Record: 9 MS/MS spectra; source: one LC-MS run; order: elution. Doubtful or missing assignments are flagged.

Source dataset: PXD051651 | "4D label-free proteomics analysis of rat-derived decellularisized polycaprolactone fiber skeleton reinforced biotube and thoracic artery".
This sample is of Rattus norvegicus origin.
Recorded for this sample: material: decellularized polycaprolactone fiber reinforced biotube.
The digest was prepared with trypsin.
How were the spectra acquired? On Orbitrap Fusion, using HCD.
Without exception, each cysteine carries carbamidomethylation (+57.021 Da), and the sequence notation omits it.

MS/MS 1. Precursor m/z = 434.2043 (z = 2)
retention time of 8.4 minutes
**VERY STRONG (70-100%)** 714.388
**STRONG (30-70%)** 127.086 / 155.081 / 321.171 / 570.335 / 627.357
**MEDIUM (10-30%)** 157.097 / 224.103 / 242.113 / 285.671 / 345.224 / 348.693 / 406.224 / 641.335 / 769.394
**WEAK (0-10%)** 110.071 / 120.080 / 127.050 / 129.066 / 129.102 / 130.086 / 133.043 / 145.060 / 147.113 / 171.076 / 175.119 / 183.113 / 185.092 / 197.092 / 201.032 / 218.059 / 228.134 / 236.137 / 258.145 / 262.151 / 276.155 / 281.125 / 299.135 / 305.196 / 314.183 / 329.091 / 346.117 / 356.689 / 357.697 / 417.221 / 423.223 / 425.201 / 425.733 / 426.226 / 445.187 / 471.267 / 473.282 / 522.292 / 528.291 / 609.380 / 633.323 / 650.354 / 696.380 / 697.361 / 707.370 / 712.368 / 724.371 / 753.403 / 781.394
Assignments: 147.113 (y1 +K), 276.155 (y2 +E), 423.223 (y3 +F), 522.292 (y4 +V), 650.354 (y5 +Q), 707.370 (y6 +G), 218.059 (b2 +CG), 346.117 (b3 +Q), 445.187 (b4 +V), 129.102 (y1-H2O), 130.086 (y1-NH3), 258.145 (y2-H2O), 633.323 (y5-NH3), 329.091 (b3-NH3), 133.043 (a1), 425.201 (p-H2O^2+), 120.080 (imm F)
Best candidate: CGQVFEK (fairly confident)

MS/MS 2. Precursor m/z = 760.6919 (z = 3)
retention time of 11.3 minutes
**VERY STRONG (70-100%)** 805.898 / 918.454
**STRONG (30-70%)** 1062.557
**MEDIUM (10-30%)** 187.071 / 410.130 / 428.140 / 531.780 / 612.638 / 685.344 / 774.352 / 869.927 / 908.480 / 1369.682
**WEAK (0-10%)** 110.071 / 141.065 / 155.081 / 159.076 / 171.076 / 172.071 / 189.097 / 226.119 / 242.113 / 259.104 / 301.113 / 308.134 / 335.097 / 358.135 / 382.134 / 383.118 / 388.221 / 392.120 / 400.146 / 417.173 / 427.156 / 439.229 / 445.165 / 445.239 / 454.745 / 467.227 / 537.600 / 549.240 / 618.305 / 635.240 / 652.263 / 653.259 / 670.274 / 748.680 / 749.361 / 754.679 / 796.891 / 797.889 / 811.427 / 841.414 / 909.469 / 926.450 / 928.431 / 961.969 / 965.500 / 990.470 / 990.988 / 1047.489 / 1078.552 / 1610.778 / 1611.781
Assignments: 388.221 (y4), 445.239 (y5 +G), 811.427 (y9), 908.480 (y10 +P), 454.745 (y10^2+), 965.500 (y11 +G), 1062.557 (y12 +P), 531.780 (y12^2+), 1369.682 (y15 +P(ox)GH), 685.344 (y15^2+), 1610.778 (y18 +P(ox)GA), 805.898 (y18^2+), 841.414 (y19^2+ +A), 869.927 (y20^2+ +G), 918.454 (y21^2+ +P), 961.969 (y22^2+ +S), 990.470 (y23^2+ +G), 1047.489 (y24^2+ +N), 187.071 (b2 +GE), 301.113 (b3 +N), 358.135 (b4 +G), 445.165 (b5 +S), 670.274 (b8 +PGA), 796.891 (y18-H2O^2+), 427.156 (b5-H2O), 428.140 (b5-NH3), 652.263 (b8-H2O), 159.076 (a2), 417.173 (a5), 754.679 (p-H2O^3+), 155.081 (internal-PG), 171.076 (internal-P(ox)G), 172.071 (internal-NG), 226.119 (internal-PGA), 242.113 (internal-GSP), 259.104 (internal-NGS), 308.134 (internal-P(ox)GH), 467.227 (internal-PGAP(ox)GA), 549.240 (internal-P(ox)GAP(ox)GH), 110.071 (imm H), 1611.781 (y18 isotope)
Best candidate: GENGSPGAP(ox)GAP(ox)GHPGPP(ox)GPVGPSGK (leaning)

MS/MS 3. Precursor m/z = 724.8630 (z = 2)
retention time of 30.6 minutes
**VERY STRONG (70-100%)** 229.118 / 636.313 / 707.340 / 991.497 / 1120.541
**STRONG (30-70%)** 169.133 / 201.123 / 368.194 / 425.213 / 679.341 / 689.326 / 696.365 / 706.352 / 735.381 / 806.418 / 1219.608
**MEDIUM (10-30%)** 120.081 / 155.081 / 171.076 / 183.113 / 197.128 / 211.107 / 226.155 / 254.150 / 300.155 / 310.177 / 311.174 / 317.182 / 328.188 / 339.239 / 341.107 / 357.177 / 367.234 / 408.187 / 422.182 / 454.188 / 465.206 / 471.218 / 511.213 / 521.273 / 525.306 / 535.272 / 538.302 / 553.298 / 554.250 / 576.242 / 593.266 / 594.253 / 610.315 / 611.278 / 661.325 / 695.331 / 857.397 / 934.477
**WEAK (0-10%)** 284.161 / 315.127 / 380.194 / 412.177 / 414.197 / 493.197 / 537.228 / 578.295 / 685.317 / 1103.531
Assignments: 422.182 (y3 +SCR), 636.313 (y5 +TL), 735.381 (y6 +V), 368.194 (y6^2+), 806.418 (y7 +A), 934.477 (y8 +Q), 991.497 (y9 +G), 1120.541 (y10 +E), 1219.608 (y11 +V), 229.118 (b2 +EV), 328.188 (b3 +V), 211.107 (b2-H2O), 310.177 (b3-H2O), 695.331 (b7-H2O), 201.123 (a2), 315.127 (internal-EGQ), 414.197 (internal-VEGQ)
Best candidate: EVVEGQAVTLSCR at M+1 (confident)

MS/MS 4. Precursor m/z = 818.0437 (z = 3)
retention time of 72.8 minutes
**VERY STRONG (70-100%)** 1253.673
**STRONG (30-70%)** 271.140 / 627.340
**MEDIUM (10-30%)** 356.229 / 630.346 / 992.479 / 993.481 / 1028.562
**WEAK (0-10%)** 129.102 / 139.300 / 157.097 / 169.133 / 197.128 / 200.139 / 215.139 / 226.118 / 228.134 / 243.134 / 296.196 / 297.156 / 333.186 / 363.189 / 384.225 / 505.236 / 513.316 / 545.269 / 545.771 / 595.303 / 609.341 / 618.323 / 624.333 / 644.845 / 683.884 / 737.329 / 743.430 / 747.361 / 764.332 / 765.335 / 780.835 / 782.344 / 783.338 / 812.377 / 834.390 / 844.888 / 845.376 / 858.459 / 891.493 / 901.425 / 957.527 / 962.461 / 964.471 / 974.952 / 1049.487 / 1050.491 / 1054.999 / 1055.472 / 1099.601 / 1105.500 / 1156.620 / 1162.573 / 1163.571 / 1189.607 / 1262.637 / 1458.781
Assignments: 513.316 (y5), 780.835 (y13^2+), 844.888 (y14^2+ +K), 901.425 (y15^2+ +L), 974.952 (y16^2+ +F), 1105.500 (y18^2+ +TC), 243.134 (b2 +LE), 215.139 (a2), 812.377 (p-NH3^3+)
Best candidate: LETCFLKYDDEECTLPIAGR + a sodium ion in place of a proton (+21.982 Da) (site open) (tentative)

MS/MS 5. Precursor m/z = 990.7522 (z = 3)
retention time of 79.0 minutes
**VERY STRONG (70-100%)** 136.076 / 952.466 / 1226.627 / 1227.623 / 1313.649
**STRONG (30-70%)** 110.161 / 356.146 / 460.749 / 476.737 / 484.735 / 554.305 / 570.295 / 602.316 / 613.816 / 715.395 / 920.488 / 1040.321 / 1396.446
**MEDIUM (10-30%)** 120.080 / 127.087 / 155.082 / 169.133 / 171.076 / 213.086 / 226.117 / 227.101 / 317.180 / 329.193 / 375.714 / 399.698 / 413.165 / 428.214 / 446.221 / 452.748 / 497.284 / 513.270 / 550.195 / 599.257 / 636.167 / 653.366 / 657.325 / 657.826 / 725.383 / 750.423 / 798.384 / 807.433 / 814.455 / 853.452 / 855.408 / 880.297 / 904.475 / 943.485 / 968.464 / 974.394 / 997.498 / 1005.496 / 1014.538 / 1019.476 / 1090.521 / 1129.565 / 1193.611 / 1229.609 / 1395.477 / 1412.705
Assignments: 317.180 (y3 +GP(ox)K), 446.221 (y4 +E), 602.316 (y6 +GV), 715.395 (y7 +I), 814.455 (y8 +V), 943.485 (y9 +E), 1014.538 (y10 +A), 1129.565 (y11 +D), 1226.627 (y12 +P), 613.816 (y12^2+), 1313.649 (y13 +S), 657.325 (y13^2+), 1412.705 (y14 +V), 636.167 (b5), 880.297 (b7 +PF), 1040.321 (b8 +C), 1395.477 (b11 +PEE), 428.214 (y4-H2O), 997.498 (y10-NH3), 413.165 (internal-PDAE), 120.080 (imm F), 136.076 (imm Y), 657.826 (y13^2+ isotope), 1227.623 (y12 isotope)
Best candidate: EGECCPFCPEEYVSPDAEVIGVEGP(ox)K (leaning)

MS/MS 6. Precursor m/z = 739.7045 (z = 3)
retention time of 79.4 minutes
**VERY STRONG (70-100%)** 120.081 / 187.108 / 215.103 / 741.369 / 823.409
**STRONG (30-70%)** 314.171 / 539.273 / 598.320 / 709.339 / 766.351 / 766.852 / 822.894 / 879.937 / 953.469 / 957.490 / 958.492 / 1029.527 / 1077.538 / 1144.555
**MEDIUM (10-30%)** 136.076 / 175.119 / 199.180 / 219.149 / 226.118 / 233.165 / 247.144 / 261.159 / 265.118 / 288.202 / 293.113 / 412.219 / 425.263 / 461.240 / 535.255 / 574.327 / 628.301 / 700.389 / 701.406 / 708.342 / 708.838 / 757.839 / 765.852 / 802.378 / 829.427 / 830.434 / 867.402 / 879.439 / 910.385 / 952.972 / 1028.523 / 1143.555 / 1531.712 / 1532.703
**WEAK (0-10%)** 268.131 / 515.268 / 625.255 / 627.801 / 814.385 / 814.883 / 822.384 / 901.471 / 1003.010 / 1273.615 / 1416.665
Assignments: 175.119 (y1 +R), 288.202 (y2 +I), 425.263 (y3 +H), 700.389 (y5 +FQ), 829.427 (y6 +E), 957.490 (y8 +GA), 1028.523 (y9 +A), 1143.555 (y10 +N(deam)), 708.342 (y13^2+ +GSQ), 765.852 (y14^2+ +D), 822.384 (y15^2+ +I), 215.103 (b2 +DV), 314.171 (b3 +V), 461.240 (b4 +F), 574.327 (b5 +L), 627.801 (y11-NH3^2+), 187.108 (a2), 120.081 (imm F), 628.301 (y11-NH3^2+ isotope)
Best candidate: DVVFLIDGSQN(deam)AGAEFQHIR (confident)

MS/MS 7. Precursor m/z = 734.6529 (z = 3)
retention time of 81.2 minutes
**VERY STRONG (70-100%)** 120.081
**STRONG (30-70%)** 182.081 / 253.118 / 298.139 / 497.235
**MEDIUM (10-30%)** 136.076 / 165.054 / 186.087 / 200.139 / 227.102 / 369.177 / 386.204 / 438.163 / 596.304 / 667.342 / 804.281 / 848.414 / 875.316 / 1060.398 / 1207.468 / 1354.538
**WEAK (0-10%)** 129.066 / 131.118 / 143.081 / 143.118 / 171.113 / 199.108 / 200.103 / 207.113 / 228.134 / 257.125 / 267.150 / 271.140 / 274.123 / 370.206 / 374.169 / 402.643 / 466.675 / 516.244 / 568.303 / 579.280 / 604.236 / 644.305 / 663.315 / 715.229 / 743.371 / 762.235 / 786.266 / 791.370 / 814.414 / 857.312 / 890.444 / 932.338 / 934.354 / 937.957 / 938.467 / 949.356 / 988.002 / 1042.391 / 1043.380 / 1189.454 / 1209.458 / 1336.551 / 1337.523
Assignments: 182.081 (y1 +Y), 253.118 (y2 +A), 848.414 (y8), 274.123 (b2 +LC), 804.281 (b8), 875.316 (b9 +A), 932.338 (b10 +G), 1060.398 (b11 +Q), 1207.468 (b12 +F), 1354.538 (b13 +F), 715.229 (b7-H2O), 786.266 (b8-H2O), 857.312 (b9-H2O), 1042.391 (b11-H2O), 1043.380 (b11-NH3), 1189.454 (b12-H2O), 129.066 (internal-AG), 143.081 (internal-AA), 143.118 (internal-VA-CO), 171.113 (internal-VA), 186.087 (internal-GQ), 199.108 (internal-PE-CO), 200.103 (internal-AQ), 200.139 (internal-QV-CO), 227.102 (internal-PE), 228.134 (internal-QV), 257.125 (internal-AGQ), 271.140 (internal-AAQ), 298.139 (internal-PEA), 369.177 (internal-PEAA), 370.206 (internal-AAQV), 374.169 (internal-FPE), 497.235 (internal-PEAAQ), 596.304 (internal-PEAAQV), 120.081 (imm F), 136.076 (imm Y)
Best candidate: LCGGDDDAAGQFFPEAAQVAY (fairly confident)

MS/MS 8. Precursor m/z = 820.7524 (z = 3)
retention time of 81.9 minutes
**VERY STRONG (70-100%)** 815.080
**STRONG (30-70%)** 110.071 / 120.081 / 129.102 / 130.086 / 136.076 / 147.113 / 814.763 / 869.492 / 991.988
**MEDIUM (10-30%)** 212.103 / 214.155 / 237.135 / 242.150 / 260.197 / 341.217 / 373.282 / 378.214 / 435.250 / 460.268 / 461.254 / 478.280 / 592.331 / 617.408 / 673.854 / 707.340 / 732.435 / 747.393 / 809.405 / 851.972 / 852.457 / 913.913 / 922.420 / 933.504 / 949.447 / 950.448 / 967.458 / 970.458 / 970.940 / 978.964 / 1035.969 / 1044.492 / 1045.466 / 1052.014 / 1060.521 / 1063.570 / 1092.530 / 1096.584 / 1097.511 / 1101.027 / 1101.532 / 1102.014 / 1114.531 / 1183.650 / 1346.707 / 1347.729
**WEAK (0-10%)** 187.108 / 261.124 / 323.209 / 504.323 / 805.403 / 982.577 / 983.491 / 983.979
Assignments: 147.113 (y1 +K), 260.197 (y2 +L), 373.282 (y3 +L), 504.323 (y4 +M), 617.408 (y5 +I), 732.435 (y6 +D), 869.492 (y7 +H), 435.250 (y7^2+), 982.577 (y8 +L), 1183.650 (y10 +SN), 592.331 (y10^2+), 1346.707 (y11 +Y), 673.854 (y11^2+), 747.393 (y12^2+ +F), 991.988 (y16^2+), 1060.521 (y17^2+ +H), 242.150 (b2 +QI), 341.217 (b3 +V), 478.280 (b4 +H), 967.458 (b8), 1114.531 (b9 +F), 922.420 (b15^2+), 978.964 (b16^2+ +I), 1044.492 (b17^2+ +M), 1101.027 (b18^2+ +L), 129.102 (y1-H2O), 130.086 (y1-NH3), 852.457 (y7-NH3), 1052.014 (y17-NH3^2+), 1101.532 (y18-NH3^2+), 323.209 (b3-H2O), 460.268 (b4-H2O), 461.254 (b4-NH3), 949.447 (b8-H2O), 950.448 (b8-NH3), 1097.511 (b9-NH3), 913.913 (b15-NH3^2+), 970.458 (b16-NH3^2+), 1035.969 (b17-NH3^2+), 1092.530 (b18-NH3^2+), 214.155 (a2), 815.080 (p-NH3^3+), 212.103 (internal-PN), 237.135 (internal-VH), 110.071 (imm H), 120.081 (imm F), 136.076 (imm Y)
Best candidate: QIVHPNYN(deam)FYSNLHDIMLLK (leaning); else QIVHPN(deam)YNFYSNLHDIMLLK (doubtful)

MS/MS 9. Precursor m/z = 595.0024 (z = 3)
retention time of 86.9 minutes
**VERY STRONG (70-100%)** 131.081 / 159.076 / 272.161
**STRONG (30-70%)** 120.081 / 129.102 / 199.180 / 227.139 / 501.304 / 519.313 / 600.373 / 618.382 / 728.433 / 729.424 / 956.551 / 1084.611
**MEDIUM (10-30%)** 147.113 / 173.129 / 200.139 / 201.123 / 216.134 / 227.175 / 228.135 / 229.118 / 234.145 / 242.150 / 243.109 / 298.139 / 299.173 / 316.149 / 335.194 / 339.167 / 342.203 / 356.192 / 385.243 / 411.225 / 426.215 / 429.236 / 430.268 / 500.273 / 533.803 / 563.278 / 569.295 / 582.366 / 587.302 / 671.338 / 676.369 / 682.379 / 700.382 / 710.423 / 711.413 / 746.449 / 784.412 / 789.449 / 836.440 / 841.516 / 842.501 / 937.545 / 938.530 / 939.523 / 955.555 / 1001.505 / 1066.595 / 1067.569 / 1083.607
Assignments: none made
Best candidate: unknown